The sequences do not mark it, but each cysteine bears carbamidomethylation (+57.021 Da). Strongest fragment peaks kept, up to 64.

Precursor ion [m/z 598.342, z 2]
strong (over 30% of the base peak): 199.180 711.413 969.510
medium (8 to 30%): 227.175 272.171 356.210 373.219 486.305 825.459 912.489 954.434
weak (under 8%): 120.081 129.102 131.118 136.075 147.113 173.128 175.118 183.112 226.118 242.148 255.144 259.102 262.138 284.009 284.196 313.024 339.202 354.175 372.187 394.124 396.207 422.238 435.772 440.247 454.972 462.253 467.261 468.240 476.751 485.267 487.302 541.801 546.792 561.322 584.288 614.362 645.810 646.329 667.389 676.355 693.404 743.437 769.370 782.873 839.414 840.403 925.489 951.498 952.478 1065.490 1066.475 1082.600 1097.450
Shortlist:
* LLGSNPQLTPR [99%]
Molecular formula: C52H90N16O16
Theoretical neutral mass: 1194.6721 Da
Cleavages seen: 10 of 10
Protein match: Potassium voltage-gated channel subfamily V member 2 (KCNV2, Q8TDN2)
Fragment ions: 175.12 [y1], 199.18 [a2], 226.12 [internal-PQ], 227.18 [b2], 242.15 [internal-QL], 255.14 [y2-NH3], 259.10 [internal-GSN], 272.17 [y2], 284.20 [b3], 339.20 [internal-PQL], 356.21 [y6^2], 372.19 [internal-LGSN], 373.22 [y3], 440.25 [internal-PQLT], 467.26 [b5-H2O], 468.24 [b5-NH3], 485.27 [b5], 486.31 [y4], 541.80 [y10^2], 614.36 [y5], 693.40 [y6-H2O], 711.41 [y6], 825.46 [y7], 912.49 [y8], 951.50 [y9-H2O], 952.48 [y9-NH3], 969.51 [y9], 1082.60 [y10]

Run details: The analysed material came from Homo sapiens. Fragmentation method: HCD.